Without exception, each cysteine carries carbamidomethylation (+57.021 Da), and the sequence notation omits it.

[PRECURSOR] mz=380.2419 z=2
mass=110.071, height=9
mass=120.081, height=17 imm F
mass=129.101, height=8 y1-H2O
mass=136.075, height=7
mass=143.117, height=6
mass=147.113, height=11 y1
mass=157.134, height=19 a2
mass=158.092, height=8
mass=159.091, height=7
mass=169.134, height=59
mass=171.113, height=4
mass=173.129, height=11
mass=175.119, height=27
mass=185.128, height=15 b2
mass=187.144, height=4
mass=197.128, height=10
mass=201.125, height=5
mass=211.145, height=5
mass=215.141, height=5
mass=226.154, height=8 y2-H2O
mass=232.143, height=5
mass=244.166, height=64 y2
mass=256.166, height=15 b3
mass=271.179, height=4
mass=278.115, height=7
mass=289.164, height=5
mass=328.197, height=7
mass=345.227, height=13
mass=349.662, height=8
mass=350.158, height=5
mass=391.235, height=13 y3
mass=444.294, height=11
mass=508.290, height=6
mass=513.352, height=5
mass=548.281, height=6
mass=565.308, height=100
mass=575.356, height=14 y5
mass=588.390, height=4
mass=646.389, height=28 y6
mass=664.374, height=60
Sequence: IAALFPK [99%]
Calculated mass: 758.4691 Da
Share of listed intensity explained: 34%
Backbone bonds with an ion: 6 of 6
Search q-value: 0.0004
Protein: Glycogen phosphorylase, liver form (PYGL, Q0VCM4)
Protein positions: 415-421
Organism: Bos taurus

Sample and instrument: Derived from Bos taurus. The proteins underwent trypsin digestion. Setup: Q Exactive HF, HCD.